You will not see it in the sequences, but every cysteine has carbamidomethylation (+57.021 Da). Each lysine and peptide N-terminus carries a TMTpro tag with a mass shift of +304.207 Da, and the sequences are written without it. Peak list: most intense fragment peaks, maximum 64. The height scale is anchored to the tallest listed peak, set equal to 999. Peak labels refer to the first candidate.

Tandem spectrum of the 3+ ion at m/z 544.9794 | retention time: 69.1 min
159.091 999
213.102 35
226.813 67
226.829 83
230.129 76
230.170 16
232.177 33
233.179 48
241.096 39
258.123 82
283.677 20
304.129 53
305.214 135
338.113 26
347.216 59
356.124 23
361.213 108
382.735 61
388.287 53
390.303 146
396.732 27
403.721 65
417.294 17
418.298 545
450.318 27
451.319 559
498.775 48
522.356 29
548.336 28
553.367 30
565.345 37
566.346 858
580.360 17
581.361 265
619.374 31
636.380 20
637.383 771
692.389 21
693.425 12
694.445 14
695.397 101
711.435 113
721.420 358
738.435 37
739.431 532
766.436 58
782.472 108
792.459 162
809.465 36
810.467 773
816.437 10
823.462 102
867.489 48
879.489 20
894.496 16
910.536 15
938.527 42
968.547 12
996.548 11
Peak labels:
451.32: y1 +K
566.35: y2 +D
283.68: y2(2+)
637.38: y3 +A
823.46: y4 +W
894.50: y5 +A
418.30: b1 +I
581.36: b2 +Y
739.43: b4 +GT
810.47: b5 +A
996.55: b6 +W
548.34: y2-H2O
619.37: y3-H2O
403.72: y4-NH3(2+)
721.42: b4-H2O
792.46: b5-H2O
390.30: a1
553.37: a2
711.44: a4
782.47: a5
968.55: a6
230.13: internal AW-CO
258.12: internal AW
159.09: imm(W)
305.21: cleaved tag
Shortlist:
1. IYGTAWADK - confident
Mods: only the fixed ones; Molecular formula: C64[13C]14H119N13[15N]4O20; Share of listed intensity explained: 84%; Backbone bonds with an ion: 7 of 8; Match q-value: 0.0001; Stretches of unproven order: G3-T4

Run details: Digestion protease: trypsin. Instrument: Orbitrap Fusion Lumos.